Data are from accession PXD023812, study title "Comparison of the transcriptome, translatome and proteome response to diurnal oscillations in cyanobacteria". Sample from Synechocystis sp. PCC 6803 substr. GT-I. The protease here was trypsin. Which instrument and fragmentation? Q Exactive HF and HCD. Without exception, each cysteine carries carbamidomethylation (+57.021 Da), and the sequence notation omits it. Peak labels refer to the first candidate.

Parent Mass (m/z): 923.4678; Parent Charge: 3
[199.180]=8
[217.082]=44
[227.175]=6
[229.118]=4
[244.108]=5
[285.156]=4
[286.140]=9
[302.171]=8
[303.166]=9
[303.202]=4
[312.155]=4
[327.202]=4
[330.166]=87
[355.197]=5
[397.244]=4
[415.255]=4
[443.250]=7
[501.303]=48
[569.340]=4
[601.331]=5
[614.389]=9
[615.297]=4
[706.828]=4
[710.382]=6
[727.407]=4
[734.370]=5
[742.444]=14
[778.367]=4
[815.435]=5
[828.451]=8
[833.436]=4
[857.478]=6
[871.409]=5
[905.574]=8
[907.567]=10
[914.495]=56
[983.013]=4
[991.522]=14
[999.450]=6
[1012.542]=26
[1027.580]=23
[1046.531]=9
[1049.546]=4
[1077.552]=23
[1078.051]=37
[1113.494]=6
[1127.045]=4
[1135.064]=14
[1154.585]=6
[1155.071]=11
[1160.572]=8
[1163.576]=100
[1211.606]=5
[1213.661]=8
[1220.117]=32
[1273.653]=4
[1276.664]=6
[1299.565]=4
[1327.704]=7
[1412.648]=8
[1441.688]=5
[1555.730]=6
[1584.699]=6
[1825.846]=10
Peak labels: y3 (303.202) | y5 (501.303) | y6 (614.389) | y7 (742.444) | y8 (857.478) | y9 (914.495) | y10 (1027.580) | y11 (1213.661) | y12 (1327.704) | y17(2+) (991.522) | y19(2+) (1077.552) | y20(2+) (1135.064) | y21(2+) (1163.576) | y22(2+) (1220.117) | y23(2+) (1276.664) | b2 (217.082) | b3 (330.166) | b4 (443.250) | b6 (615.297) | b13 (1441.688) | b14 (1555.730) | b14(2+) (778.367) | b15(2+) (871.409) | y17-NH3(2+) (983.013) | y21-NH3(2+) (1155.071) | y22-NH3(2+) (1211.606) | b3-H2O (312.155) | a3 (302.171) | a4 (415.255) | internal LL-CO (199.180) | internal LL (227.175) | internal DL (229.118) | internal LGD (286.140) | internal PTGV (355.197) | y19(2+) M+1 (1078.051)
Top hit: TDLLGDGDQQRLENWLGDQLPTGVK (99%)
Mods: none
Elemental formula: C119H190N34O42
Calculated mass: 2767.3777 Da
Precursor error: +1.4 ppm
Explained intensity: 77%
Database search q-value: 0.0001
Taxon: Synechocystis sp.
Order not fixed by the main ion series: T1-D2, G7-D8, Q9-E13, P21-T22, G23-K25